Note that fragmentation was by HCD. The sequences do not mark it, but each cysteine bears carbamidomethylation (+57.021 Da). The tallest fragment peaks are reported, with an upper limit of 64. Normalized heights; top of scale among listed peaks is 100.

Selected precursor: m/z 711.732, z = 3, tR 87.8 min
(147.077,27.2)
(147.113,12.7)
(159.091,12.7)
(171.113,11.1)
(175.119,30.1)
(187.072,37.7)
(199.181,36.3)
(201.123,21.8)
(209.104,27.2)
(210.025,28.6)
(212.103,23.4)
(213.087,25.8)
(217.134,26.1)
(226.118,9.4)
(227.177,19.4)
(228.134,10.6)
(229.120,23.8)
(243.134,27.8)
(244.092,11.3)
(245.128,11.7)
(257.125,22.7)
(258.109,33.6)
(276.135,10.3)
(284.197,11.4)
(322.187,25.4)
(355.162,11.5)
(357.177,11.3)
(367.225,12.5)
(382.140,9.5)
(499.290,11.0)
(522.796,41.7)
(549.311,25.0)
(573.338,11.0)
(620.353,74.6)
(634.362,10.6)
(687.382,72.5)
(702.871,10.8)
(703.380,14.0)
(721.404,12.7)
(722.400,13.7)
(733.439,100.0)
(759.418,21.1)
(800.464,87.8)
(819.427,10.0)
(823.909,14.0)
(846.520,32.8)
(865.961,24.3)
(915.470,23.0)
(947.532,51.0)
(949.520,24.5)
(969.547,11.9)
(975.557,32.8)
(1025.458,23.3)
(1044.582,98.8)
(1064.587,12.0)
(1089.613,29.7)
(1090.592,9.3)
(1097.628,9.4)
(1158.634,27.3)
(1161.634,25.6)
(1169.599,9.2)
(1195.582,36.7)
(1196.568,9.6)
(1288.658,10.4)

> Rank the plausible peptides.
  AHLVQAIIENPFLNGEVIR, very strong

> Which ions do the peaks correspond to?
175.119: y1
187.072: int. GE
199.181: int. II-CO
201.123: int. EV-CO
209.104: b2
212.103: int. NP
217.134: int. PF-CO
227.177: int. II
228.134: int. VQ
229.120: int. EV
243.134: int. IE
244.092: int. EN
245.128: int. PF
322.187: b3
357.177: int. IEN
367.225: b7++
499.290: y4-NH3
522.796: y9++
549.311: b5
573.338: y5
620.353: b6
687.382: y6
733.439: b7
800.464: y7
846.520: b8
947.532: y8
975.557: b9
1044.582: y9
1089.613: b10
1158.634: y10

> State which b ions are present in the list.
b2, b3, b5, b6, b7, b8, b9 and b10.

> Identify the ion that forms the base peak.
m/z 733.439 is identified as b7, representing the first 7 residues (AHLVQAI), charge 1+.

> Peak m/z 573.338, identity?
That peak, m/z 573.338, is y5: the last 5 residues (GEVIR), charge 1+.

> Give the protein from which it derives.
3-hydroxyacyl-CoA dehydrogenase type-2 (HSD17B10, Q99714), residues 234 to 252.